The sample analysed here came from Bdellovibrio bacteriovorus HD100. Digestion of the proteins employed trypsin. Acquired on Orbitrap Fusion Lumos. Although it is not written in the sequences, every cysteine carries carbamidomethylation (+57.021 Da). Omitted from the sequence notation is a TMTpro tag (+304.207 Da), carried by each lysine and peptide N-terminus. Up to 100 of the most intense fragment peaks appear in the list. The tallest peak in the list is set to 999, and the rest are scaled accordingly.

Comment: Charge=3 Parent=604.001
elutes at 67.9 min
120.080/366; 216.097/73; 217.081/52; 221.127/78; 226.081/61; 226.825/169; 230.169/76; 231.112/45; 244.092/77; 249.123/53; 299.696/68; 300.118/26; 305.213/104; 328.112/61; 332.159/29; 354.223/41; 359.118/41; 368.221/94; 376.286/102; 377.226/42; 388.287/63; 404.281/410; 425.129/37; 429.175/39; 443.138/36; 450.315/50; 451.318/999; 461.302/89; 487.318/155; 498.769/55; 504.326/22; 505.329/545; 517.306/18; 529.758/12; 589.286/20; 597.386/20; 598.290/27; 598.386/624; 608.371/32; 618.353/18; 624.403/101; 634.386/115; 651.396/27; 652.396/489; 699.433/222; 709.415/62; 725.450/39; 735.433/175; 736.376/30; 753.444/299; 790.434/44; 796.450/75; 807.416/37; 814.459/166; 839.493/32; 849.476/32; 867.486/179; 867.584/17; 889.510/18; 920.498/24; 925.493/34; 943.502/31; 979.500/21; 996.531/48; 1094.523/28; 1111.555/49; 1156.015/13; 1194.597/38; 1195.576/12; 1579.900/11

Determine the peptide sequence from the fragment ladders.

At charge 3+, a precursor m/z of 604.001 gives a neutral mass of 1808.981 Da.

Series: y; read from: C-terminus; start: water plus a proton (19.018):
y1 451.318: +432.300 = K(+304.21)
y2 598.386: +147.068 = F
y3 699.433: +101.047 = T
y4 814.459: +115.026 = D
y5 943.502: +129.043 = E
Step from the final y ion to the whole peptide (MH+): 866.49 = a gap, not read here

The b ladder begins at 1.007 (a proton) and is read from the N-terminus:
b1 404.281: +403.274 = V with the terminal +304.21
b2 505.329: +101.048 = T
b3 652.396: +147.067 = F
b4 753.444: +101.048 = T
b5 867.486: +114.042 = N
b6 996.531: +129.045 = E
b7 1111.555: +115.024 = D
Delta mass, final b ion to full peptide (MH+ minus water): 680.42 = a gap, not read here

The matched sequence, VTFTNEDTFK, has a theoretical mass of 1808.981 Da.

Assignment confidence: 99%
Peaks accounted for: 451.32 (y1); 598.39 (y2); 299.70 (y2++); 699.43 (y3); 814.46 (y4); 943.50 (y5); 404.28 (b1); 505.33 (b2); 652.40 (b3); 753.44 (b4); 867.49 (b5); 996.53 (b6); 1111.56 (b7); 796.45 (y4-H2O); 925.49 (y5-H2O); 487.32 (b2-H2O); 634.39 (b3-H2O); 735.43 (b4-H2O); 849.48 (b5-H2O); 979.50 (b6-NH3); 1094.52 (b7-NH3); 1194.60 (b8-H2O); 1195.58 (b8-NH3); 376.29 (a1); 624.40 (a3); 725.45 (a4); 839.49 (a5); 216.10 (internal TN); 217.08 (internal DT); 221.13 (internal TF-CO); 226.08 (internal NE-H2O); 231.11 (internal TF-H2O); 244.09 (internal NE); 249.12 (internal TF); 359.12 (internal NED); 120.08 (immonium F); 305.21 (intact tag)